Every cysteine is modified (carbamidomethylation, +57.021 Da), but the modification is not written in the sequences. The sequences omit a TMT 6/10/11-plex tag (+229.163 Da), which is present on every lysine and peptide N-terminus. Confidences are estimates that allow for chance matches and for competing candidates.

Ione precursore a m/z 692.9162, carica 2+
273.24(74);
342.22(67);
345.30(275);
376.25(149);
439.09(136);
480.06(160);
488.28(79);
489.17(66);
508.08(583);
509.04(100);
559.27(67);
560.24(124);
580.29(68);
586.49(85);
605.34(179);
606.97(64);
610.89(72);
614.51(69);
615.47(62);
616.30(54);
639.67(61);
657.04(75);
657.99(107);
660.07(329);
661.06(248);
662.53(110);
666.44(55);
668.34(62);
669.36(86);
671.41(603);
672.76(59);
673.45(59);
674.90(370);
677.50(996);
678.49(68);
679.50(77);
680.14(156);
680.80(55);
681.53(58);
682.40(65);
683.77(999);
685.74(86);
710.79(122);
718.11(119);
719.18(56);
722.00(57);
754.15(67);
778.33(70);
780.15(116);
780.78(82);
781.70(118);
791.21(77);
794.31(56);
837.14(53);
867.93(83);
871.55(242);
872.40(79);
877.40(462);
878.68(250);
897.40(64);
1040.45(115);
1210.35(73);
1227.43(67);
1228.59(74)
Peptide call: DYPPPPLK
How sure: 0.99
Elemental formula: C61[13C]8H107N11[15N]2O16 | Mass error: +0.8 ppm | Bonds covered: 6 of 7 | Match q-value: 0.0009 | Order taken from the database: P6-L7
Peak labels: y4++ (342.22), b1 (345.30), y1 (376.25), y6++ (439.09), a2 (480.06), b2 (508.08), b2 isotope (509.04), y3 (586.49), b3 (605.34), y4-NH3 (666.44), prec-H2O++ (683.77), y6 (877.40), y7 (1040.45)

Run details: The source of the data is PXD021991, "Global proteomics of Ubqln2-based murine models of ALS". Organisms in this study: Homo sapiens and Mus musculus. The study asks how loss or mutation of the proteasome shuttle UBQLN2, linked to familial ALS/FTD, changes the proteome of mouse neural tissue. This dataset is one TMT10-plex of hippocampus from Ubqln2 knockout and wild-type littermate male mice. It was split into 12 high-pH reversed-phase fractions, each analysed by SPS-MS3. Sample conditions: material: hippocampus; tmt channels: Ubqln2 knockout and wild type littermates mixed; method: TMT10-plex SPS-MS3, Orbitrap Fusion; fraction: 6. The proteins underwent trypsin digestion. Fragmentation: CID. Fragment m/z values are accurate only to about 0.5.